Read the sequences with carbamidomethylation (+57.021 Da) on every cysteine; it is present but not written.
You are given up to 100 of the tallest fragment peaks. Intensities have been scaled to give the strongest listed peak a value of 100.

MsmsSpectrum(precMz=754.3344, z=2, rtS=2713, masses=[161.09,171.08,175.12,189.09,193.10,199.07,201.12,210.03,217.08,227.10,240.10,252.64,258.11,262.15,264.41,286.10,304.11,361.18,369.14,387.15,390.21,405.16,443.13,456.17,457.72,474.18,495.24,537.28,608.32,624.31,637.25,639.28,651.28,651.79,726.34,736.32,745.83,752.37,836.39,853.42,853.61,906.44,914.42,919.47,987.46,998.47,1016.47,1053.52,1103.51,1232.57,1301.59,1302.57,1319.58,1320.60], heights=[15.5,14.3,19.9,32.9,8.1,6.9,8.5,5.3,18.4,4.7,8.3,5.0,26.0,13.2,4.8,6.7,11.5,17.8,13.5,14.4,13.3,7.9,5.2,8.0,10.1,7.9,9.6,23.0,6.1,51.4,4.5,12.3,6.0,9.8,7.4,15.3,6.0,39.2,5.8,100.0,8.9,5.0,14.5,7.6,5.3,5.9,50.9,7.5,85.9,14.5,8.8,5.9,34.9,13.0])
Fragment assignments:
y1 +R: 175.12
y2 +S: 262.15
y3 +Q: 390.21
y4 +F: 537.28
y5 +S: 624.31
y6 +Q: 752.37
y7 +T: 853.42
y8 +Y: 1016.47
y9 +S: 1103.51
y10 +E: 1232.57
y11 +S: 1319.58
b2 +ST: 189.09
b4 +SE: 405.16
y7-NH3: 836.39
y8-H2O: 998.47
y11-NH3: 1302.57
y11-H2O 2+: 651.28
b2-H2O: 171.08
b3-H2O: 258.11
b4-H2O: 387.15
b5-H2O: 474.18
b6-H2O: 637.25
a2: 161.09
parent-NH3 2+: 745.83
int SE-H2O: 199.07
int SE: 217.08
int SES-H2O: 286.10
int SES: 304.11
Leading candidate: STSESYTQSFQSR
Estimated probability: 99%
Competing matches: none
Mods: none
Formula: C62H94N18O26
Theoretical neutral mass: 1506.6587 Da
Error: -2.9 ppm
Intensity explained: 74%
Cleavages seen: 11 of 12
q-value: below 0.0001
Observed mass: 1506.654 Da
Stretches of unproven order: S1-T2

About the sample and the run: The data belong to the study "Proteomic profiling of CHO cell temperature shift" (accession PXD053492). Sample: Cricetulus griseus. Sample details: strain: CHO-K1 (monoclonal antibody producing); material: cells; medium: SFM-II; treatment: 37 °C (no shift). The protease used was trypsin. Peptides were fragmented with HCD and the spectra were recorded on Orbitrap Eclipse.